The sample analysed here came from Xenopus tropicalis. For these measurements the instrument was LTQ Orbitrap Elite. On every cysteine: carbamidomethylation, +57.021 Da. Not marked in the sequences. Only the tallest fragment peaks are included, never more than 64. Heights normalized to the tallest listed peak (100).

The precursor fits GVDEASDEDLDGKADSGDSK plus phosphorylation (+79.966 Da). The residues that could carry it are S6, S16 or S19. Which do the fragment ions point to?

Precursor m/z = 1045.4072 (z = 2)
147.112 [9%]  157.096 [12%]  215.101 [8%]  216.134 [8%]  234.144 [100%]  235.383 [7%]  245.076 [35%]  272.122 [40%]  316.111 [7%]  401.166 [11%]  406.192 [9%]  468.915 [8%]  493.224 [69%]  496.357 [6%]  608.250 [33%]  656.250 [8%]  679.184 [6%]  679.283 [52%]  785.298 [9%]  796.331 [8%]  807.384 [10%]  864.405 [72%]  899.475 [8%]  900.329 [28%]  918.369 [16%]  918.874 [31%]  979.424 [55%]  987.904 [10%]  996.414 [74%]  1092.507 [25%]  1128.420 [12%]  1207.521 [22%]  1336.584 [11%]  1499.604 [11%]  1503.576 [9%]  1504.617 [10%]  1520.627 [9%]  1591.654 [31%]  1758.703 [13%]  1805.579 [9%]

y(5) at 493.224, y(9) at 864.405 and y(10) at 979.424 can be explained by S6 but not by S16. Supporting ion data: y(2) at 234.144, y(5) at 493.224 and y(9) at 864.405. Fit: S6, not S19. Site: S6. Peptide: GVDEAS[+79.9663]DEDLDGKADSGDSK.

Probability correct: 0.99
Peaks accounted for:
m/z 234.14: y(2)
m/z 996.41: precursor-H3PO4 2+
m/z 864.41: y(9)
m/z 493.22: y(5)
m/z 979.42: y(10)
m/z 679.28: y(7)
m/z 272.12: b(3)
m/z 245.08: internal DE
m/z 608.25: y(6)
m/z 1591.65: y(16)-H3PO4
m/z 918.87: y(18)-H3PO4 2+ 13C
m/z 900.33: b(9)-H3PO4
m/z 1092.51: y(11)
m/z 1207.52: y(12)
m/z 918.37: y(18)-H3PO4 2+
m/z 1758.70: b(18)-H3PO4
m/z 1128.42: b(11)-H3PO4
m/z 157.10: b(2)
m/z 1499.60: b(15)-H3PO4
m/z 401.17: b(4)
m/z 1336.58: y(13)
m/z 807.38: y(8)
m/z 785.30: b(8)-H3PO4
m/z 406.19: y(4)
m/z 1520.63: y(15)-H3PO4
m/z 147.11: y(1)
m/z 656.25: b(7)-H3PO4
m/z 216.13: y(2)-H2O
m/z 215.10: internal VD
m/z 796.33: y(16)-H3PO4 2+
m/z 316.11: internal DEA